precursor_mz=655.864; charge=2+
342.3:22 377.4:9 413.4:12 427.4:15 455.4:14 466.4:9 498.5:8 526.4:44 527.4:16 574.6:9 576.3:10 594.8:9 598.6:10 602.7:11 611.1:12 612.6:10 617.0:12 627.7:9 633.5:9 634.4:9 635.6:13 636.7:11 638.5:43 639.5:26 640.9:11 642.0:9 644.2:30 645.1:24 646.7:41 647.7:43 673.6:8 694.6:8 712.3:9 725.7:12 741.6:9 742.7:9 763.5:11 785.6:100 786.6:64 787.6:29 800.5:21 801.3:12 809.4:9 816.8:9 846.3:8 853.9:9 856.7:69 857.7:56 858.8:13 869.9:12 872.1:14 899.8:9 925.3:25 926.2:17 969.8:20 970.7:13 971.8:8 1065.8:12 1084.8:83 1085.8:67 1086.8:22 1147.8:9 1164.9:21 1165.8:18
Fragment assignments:
y3 +MVK 377.4
y5 +NF 638.5
y6 +F 785.6
y7 +A 856.7
y8 +L 969.8
y9 +D 1084.8
b3 +LLD 342.3
b4 +L 455.4
b5 +A 526.4
b6 +F 673.6
b9 +NFM 1065.8
b10 +V 1164.9
b10-NH3 1147.8
a4 427.4
a5 498.5
p-H2O++ 646.7
b5 isotope 527.4
y6 isotope 786.6
y8 isotope 970.7
y9 isotope 1085.8
b10 isotope 1165.8
Likeliest peptide: LLDLAFNFMVK
Estimated confidence: firm
Molecular formula: C63H99N13O15S
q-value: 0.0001
Precursor neutral mass: 1309.713 Da

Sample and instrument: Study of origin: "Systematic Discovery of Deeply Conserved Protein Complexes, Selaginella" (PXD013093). The analysed material came from Selaginella moellendorffii. Sample conditions: run type: fraction series; material: green tissue; extract: native protein extract, size exclusion chromatography; fraction: SEC fraction 20. Protein cleavage by trypsin. The instrument used was Orbitrap Fusion Lumos. Fragment tolerance: 0.5 m/z.